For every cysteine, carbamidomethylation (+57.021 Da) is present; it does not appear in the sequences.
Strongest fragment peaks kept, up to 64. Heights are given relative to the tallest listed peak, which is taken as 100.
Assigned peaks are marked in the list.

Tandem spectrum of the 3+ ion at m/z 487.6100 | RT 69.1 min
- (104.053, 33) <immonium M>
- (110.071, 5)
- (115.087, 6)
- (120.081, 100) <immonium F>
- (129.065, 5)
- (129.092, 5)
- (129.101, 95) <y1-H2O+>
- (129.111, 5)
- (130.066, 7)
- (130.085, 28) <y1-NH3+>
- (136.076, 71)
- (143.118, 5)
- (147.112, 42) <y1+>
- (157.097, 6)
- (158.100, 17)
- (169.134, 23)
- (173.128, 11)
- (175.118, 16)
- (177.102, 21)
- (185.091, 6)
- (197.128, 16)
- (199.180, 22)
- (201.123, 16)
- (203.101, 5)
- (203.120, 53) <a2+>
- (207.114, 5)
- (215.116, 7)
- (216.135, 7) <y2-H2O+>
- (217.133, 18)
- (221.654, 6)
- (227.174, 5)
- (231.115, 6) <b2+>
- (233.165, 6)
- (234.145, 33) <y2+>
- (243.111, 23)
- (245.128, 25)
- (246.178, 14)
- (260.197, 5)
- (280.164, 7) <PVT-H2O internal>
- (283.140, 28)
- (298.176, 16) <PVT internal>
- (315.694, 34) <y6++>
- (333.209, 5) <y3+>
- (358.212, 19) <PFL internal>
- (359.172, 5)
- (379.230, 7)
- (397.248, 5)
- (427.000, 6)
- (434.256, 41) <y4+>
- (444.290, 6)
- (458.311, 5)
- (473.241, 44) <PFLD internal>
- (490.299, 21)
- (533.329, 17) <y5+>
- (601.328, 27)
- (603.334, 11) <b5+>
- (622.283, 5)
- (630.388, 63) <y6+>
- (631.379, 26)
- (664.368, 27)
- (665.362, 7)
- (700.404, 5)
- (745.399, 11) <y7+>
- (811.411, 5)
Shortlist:
- MVKPFLDPVTVSK - 0.99
Formula: C68H113N15O18S | Calculated monoisotopic mass: 1459.8109 Da | Precursor mass error: -1.8 ppm | Explained intensity: 54% | Bonds covered: 9 of 12 | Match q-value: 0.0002 | Protein match: CRAL-TRIO domain-containing protein YKL091C (YKL091C, P33324) | Position in protein: 229-241 | Observed mass: 1459.808 Da | Residues the ladder does not order: M1-V2, K3-F5

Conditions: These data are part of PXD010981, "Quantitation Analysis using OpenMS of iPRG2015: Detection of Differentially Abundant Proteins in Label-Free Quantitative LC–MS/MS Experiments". Origin (species): Saccharomyces cerevisiae. Sample conditions: strain: S288c (ATCC 204508); material: tryptic digest of whole cells with spiked-in protein digests; spike-in mixture: sample 1. Proteins were digested with trypsin. Instrument and fragmentation method: Q Exactive, HCD.